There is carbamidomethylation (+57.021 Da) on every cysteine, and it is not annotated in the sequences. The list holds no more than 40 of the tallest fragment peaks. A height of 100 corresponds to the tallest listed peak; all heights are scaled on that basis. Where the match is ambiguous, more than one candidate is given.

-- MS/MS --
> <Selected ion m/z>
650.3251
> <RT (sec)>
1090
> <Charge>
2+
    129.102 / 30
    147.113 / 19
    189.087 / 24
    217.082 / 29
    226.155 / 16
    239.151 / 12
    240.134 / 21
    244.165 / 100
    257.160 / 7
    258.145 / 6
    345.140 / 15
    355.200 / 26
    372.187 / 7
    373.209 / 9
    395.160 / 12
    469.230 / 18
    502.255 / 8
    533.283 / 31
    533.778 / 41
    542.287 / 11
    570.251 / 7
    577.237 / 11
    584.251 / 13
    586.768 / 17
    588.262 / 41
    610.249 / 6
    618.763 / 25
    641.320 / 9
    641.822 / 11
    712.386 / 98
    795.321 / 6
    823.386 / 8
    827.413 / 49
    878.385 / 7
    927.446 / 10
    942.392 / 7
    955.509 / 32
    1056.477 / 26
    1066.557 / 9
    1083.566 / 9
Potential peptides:
1. SEQKDPLEEPK - secure, 99%
Modifications: none
Chemical formula: C55H90N14O22
Calculated monoisotopic mass: 1298.6354 Da
Matched intensity: 81%
Bond coverage: 8 of 10
Fragment assignments: 129.102 [y1-H2O], 147.113 [y1], 189.087 [a2], 217.082 [b2], 226.155 [y2-H2O], 244.165 [y2], 257.160 [internal QK], 345.140 [b3], 355.200 [y3-H2O], 372.187 [internal QKD], 373.209 [y3], 469.230 [internal PLEE], 502.255 [y4], 533.283 [y9-H2O^2], 533.778 [y9-NH3^2], 542.287 [y9^2], 570.251 [b5-H2O], 588.262 [b5], 641.320 [prec-H2O^2], 641.822 [prec-H2O^2 iso1], 712.386 [y6], 827.413 [y7], 927.446 [b8], 955.509 [y8], 1056.477 [b9], 1083.566 [y9]

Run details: Conditions of this sample: run type: standard. Fragmentation was done with HCD. The sample consists of synthetic peptides.